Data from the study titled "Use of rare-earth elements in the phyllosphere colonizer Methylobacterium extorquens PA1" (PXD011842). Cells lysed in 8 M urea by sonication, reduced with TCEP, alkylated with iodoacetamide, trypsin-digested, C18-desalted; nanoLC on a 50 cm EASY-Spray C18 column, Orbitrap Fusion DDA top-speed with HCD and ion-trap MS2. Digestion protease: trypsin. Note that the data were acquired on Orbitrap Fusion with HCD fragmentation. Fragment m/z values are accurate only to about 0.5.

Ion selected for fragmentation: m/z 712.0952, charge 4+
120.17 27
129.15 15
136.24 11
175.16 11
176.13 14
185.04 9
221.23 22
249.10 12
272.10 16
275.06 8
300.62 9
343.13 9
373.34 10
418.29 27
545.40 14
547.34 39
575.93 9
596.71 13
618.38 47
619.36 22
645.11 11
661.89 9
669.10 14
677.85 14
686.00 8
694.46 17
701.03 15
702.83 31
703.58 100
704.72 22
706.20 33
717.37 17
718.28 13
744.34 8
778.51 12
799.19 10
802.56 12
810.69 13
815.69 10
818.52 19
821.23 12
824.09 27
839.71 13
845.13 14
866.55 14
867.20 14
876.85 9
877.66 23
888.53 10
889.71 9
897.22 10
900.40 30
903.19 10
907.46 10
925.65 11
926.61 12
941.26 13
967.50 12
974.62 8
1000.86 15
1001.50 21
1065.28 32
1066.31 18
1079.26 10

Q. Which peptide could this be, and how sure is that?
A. FTGAPVDHADGFIHFSTAEQVAETAAR (prob. 0.99)

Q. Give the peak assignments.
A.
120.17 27 imm. F
129.15 15 ?
136.24 11 ?
175.16 11 y1
176.13 14 ?
185.04 9 ?
221.23 22 a2
249.10 12 b2
272.10 16 ?
275.06 8 ?
300.62 9 ?
343.13 9 ?
373.34 10 ?
418.29 27 y4
545.40 14 ?
547.34 39 y5
575.93 9 ?
596.71 13 ?
618.38 47 y6
619.36 22 y6 iso1
645.11 11 ?
661.89 9 ?
669.10 14 ?
677.85 14 ?
686.00 8 ?
694.46 17 ?
701.03 15 ?
702.83 31 ?
703.58 100 ?
704.72 22 ?
706.20 33 ?
717.37 17 y7
718.28 13 ?
744.34 8 ?
778.51 12 ?
799.19 10 ?
802.56 12 ?
810.69 13 ?
815.69 10 ?
818.52 19 ?
821.23 12 ?
824.09 27 ?
839.71 13 ?
845.13 14 ?
866.55 14 ?
867.20 14 ?
876.85 9 ?
877.66 23 ?
888.53 10 ?
889.71 9 ?
897.22 10 ?
900.40 30 y26+++
903.19 10 ?
907.46 10 ?
925.65 11 ?
926.61 12 ?
941.26 13 ?
967.50 12 ?
974.62 8 y9
1000.86 15 b19++
1001.50 21 ?
1065.28 32 b20++
1066.31 18 ?
1079.26 10 ?

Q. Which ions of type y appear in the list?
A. y1, y4, y5, y6, y7, y9 and y26.